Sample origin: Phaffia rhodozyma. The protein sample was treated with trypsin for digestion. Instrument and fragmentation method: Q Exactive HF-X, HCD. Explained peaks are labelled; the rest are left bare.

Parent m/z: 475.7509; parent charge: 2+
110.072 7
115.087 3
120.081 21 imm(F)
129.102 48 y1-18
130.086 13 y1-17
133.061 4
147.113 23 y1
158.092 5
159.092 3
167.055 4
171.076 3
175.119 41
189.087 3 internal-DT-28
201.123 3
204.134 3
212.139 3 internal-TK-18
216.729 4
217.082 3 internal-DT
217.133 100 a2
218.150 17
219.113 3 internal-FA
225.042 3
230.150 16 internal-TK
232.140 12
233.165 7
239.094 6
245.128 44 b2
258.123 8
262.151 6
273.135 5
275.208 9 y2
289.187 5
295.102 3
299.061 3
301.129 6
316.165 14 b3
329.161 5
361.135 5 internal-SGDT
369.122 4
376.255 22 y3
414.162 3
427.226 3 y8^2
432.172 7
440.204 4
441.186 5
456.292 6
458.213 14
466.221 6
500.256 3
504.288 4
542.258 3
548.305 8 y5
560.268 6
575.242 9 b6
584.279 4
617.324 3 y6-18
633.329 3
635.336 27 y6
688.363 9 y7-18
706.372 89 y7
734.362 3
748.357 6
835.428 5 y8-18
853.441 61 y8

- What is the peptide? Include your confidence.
  PFASGDTKK, confident, 99%

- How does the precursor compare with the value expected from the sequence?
  The expected m/z is 475.7507, making the error +0.4 ppm.

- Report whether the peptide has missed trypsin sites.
  1 left uncut: after K8.

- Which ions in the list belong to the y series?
  y1, y2, y3, y5, y6, y7 and y8.

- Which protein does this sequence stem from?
  Cytochrome c (CYC1, A0A0F7SK75), residues 2 to 10.